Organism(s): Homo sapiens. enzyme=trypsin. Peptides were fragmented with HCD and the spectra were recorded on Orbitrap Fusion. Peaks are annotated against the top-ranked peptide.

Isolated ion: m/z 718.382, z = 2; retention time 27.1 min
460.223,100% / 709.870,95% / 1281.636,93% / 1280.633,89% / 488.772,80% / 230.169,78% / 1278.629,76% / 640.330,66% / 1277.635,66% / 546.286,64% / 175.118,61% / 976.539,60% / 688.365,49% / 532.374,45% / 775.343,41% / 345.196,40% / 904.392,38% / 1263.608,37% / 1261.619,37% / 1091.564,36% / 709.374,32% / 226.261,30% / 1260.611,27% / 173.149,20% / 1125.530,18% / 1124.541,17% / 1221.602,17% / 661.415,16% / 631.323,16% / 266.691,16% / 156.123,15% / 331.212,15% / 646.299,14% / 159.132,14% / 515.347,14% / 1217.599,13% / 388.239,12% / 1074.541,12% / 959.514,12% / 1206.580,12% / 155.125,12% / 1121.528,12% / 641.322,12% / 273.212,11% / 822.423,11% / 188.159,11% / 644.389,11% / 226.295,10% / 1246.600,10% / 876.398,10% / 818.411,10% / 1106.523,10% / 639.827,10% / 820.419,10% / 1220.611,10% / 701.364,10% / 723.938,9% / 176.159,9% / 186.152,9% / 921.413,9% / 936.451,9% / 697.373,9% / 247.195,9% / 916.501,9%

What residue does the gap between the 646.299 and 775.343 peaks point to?
Gap of 129.044 observed, consistent with residue mass 129.043 for glutamate (E).

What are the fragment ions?
* 175.118 = y1
* 532.374 = y2
* 661.415 = y3
* 976.539 = y5
* 488.772 = y5²⁺
* 1091.564 = y6
* 546.286 = y6²⁺
* 345.196 = b1
* 460.223 = b2
* 646.299 = b3
* 775.343 = b4
* 904.392 = b5
* 631.323 = b6²⁺
* 515.347 = y2-NH3
* 644.389 = y3-NH3
* 959.514 = y5-NH3
* 1074.541 = y6-NH3
* 709.374 = prec-H2O²⁺
* 709.870 = prec-NH3²⁺
* 230.169 = tag ion

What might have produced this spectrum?
[+229.1629]-DDWEEK[+229.1629]R
Certainty: 99%